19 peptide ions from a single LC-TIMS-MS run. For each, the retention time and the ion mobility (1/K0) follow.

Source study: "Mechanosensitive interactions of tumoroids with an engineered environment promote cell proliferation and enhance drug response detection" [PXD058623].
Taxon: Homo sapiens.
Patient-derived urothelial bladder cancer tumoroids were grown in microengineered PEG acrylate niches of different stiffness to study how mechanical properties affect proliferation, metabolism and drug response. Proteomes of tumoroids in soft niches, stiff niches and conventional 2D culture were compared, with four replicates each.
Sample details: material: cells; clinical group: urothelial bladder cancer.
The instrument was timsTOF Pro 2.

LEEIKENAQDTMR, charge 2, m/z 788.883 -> 1/K0 1.026, RT 12.5 min
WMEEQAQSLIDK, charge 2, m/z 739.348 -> 1/K0 0.976, RT 28.3 min
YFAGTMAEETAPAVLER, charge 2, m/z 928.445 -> 1/K0 1.100, RT 31.8 min
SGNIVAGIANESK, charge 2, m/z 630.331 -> 1/K0 0.881, RT 19.9 min
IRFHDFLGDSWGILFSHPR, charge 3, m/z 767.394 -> 1/K0 0.980, RT 41.4 min
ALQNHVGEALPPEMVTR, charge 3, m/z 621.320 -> 1/K0 0.792, RT 23.4 min
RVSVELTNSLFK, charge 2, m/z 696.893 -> 1/K0 0.969, RT 28.9 min
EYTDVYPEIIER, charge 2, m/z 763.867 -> 1/K0 0.989, RT 30.7 min
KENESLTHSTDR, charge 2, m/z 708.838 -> 1/K0 0.941, RT 5.4 min
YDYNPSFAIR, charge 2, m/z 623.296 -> 1/K0 0.876, RT 27.5 min
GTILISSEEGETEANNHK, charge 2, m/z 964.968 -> 1/K0 1.142, RT 16.3 min
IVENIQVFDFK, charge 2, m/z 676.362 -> 1/K0 0.949, RT 35.0 min
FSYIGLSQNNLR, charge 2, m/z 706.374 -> 1/K0 0.958, RT 29.9 min
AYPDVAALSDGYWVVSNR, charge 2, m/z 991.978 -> 1/K0 1.148, RT 37.9 min
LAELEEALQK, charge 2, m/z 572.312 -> 1/K0 0.856, RT 25.1 min
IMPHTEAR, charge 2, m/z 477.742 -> 1/K0 0.794, RT 6.8 min
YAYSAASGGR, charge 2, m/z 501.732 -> 1/K0 0.778, RT 9.3 min
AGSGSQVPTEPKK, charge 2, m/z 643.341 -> 1/K0 0.904, RT 6.5 min
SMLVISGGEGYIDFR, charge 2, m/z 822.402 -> 1/K0 1.044, RT 36.7 min